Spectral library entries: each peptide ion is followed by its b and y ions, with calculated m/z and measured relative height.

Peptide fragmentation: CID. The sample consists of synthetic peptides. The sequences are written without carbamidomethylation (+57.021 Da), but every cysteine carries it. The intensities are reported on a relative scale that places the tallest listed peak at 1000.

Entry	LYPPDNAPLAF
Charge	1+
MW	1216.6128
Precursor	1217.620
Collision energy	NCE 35
#MZ, INTENSITY, Annotation
447.260, 20, y4
771.367, 80, b7
941.473, 1000, y9
981.504, 20, b9
1052.541, 80, b10

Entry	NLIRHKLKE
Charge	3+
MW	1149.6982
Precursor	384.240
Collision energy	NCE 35
#MZ, INTENSITY, Annotation
148.060, 30, y1
228.134, 60, b2
259.171, 20, y4^2
276.155, 20, y2
317.693, 20, b5^2
327.700, 30, y5^2
341.218, 50, b3
389.239, 40, y3
405.751, 70, y6^2
438.282, 20, b7^2
462.293, 1000, y7^2
502.330, 80, b8^2
517.334, 20, y4
518.835, 110, y8^2
634.378, 20, b5
654.393, 20, y5

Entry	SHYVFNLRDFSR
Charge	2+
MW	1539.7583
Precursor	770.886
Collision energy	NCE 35
#MZ, INTENSITY, Annotation
225.098, 90, b2
262.151, 30, y2
374.674, 10, b6^2
388.162, 210, b3
397.219, 70, y6^2
409.219, 540, y3
454.241, 50, y7^2
487.230, 130, b4
524.246, 110, y4
527.775, 20, y8^2
577.309, 260, y9^2
634.298, 110, b5
640.315, 90, b10^2
658.841, 70, y10^2
680.347, 30, y5
683.831, 50, b11^2
727.370, 210, y11^2
748.341, 110, b6
793.432, 40, y6
861.425, 30, b7
907.474, 20, y7
1017.526, 60, b8
1054.543, 40, y8
1132.553, 1000, b9
1153.611, 20, y9
1279.622, 10, b10
1316.675, 40, y10
1366.654, 60, b11

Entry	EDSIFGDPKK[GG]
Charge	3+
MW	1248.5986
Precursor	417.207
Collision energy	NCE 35
#MZ, INTENSITY, Annotation
243.655, 120, y3^2
301.169, 40, y4^2
329.680, 630, y5^2
332.109, 20, b3
389.251, 30, y2
403.214, 1000, y6^2
459.756, 60, y7^2
486.303, 120, y3
495.232, 10, b9^2
503.272, 110, y8^2
560.785, 10, y9^2
592.261, 30, b5
658.352, 20, y5
805.420, 20, y6

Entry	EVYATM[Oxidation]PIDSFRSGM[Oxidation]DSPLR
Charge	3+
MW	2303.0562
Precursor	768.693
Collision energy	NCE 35
#MZ, INTENSITY, Annotation
392.182, 10, b3
463.219, 10, b4
472.288, 20, y4
517.756, 30, y9^2
564.266, 10, b5
591.290, 10, y10^2
634.806, 40, y11^2
692.320, 250, y12^2
711.302, 30, b6
748.862, 10, y13^2
757.353, 540, b13^2
797.388, 1000, y14^2
870.906, 300, y15^2
916.895, 10, b16^2
921.439, 410, b8
956.948, 200, y17^2
1038.480, 310, y18^2

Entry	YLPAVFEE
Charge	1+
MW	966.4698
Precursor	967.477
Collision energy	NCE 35
#MZ, INTENSITY, Annotation
424.171, 20, y3
445.245, 30, b4
523.240, 30, y4
544.313, 260, b5
691.381, 1000, b6
820.424, 220, b7

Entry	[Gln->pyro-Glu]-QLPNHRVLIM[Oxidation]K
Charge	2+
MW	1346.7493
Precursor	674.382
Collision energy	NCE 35
#MZ, INTENSITY, Annotation
294.148, 180, y2
365.193, 30, b6^2
407.232, 150, y3
414.727, 80, b7^2
456.776, 100, y7^2
471.269, 310, b8^2
513.797, 90, y8^2
520.316, 80, y4
527.811, 470, b9^2
562.324, 470, y9^2
573.278, 90, b5
601.329, 1000, b10^2
619.385, 70, y5
729.379, 140, b6
775.486, 150, y6
828.448, 140, b7
912.545, 50, y7
941.532, 440, b8
1026.588, 100, y8
1054.616, 780, b9
1201.651, 90, b10

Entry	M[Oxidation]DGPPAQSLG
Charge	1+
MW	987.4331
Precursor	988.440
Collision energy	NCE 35
#MZ, INTENSITY, Annotation
417.144, 10, b4
572.304, 60, y6
585.234, 300, b6
669.357, 720, y7
713.292, 570, b7
726.378, 620, y8
800.324, 270, b8
841.405, 30, y9
913.408, 1000, b9

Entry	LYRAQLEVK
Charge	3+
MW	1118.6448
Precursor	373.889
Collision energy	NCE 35
#MZ, INTENSITY, Annotation
147.113, 50, y1
217.132, 20, b3^2
244.658, 20, y4^2
246.181, 210, y2
277.155, 40, b2
308.687, 10, y5^2
316.679, 390, b5^2
422.256, 580, y7^2
433.256, 10, b3
437.743, 160, b7^2
487.277, 70, b8^2
488.308, 120, y4
504.293, 1000, b4
632.352, 30, b5
745.436, 10, b6
874.478, 10, b7

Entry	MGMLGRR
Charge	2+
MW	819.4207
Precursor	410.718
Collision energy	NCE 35
#MZ, INTENSITY, Annotation
175.119, 1000, y1
189.069, 615, b2
251.166, 282, y4^2
316.687, 667, y5^2
320.110, 936, b3
323.662, 77, b6^2
331.220, 77, y2
345.197, 987, y6^2
388.242, 910, y3
433.194, 51, b4
490.215, 38, b5
501.326, 397, y4
632.366, 103, y5
646.316, 923, b6
689.388, 282, y6

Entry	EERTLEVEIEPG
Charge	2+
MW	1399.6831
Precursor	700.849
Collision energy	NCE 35
#MZ, INTENSITY, Annotation
302.135, 40, y3
415.194, 20, b3
544.261, 80, y5
550.285, 110, b9^2
614.806, 450, b10^2
629.325, 20, b5
643.330, 30, y6
663.333, 40, b11^2
758.368, 50, b6
857.436, 180, b7
986.479, 90, b8
1099.563, 230, b9
1228.606, 1000, b10

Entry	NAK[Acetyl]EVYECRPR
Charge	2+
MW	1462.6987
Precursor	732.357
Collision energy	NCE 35
#MZ, INTENSITY, Annotation
272.172, 320, y2
356.193, 470, b3
359.177, 20, y5^2
374.187, 30, b6^2
428.273, 60, y3
438.709, 30, b7^2
440.708, 90, y6^2
485.235, 280, b4
490.243, 410, y7^2
518.724, 90, b8^2
554.764, 220, y8^2
584.304, 270, b5
588.303, 1000, y4
596.774, 440, b9^2
639.817, 490, y9^2
675.335, 580, y10^2
717.346, 490, y5
747.367, 70, b6
876.410, 120, b7
880.409, 260, y6
979.478, 250, y7
1036.440, 60, b8
1108.520, 160, y8
1192.542, 330, b9
1278.626, 20, y9
1289.594, 140, b10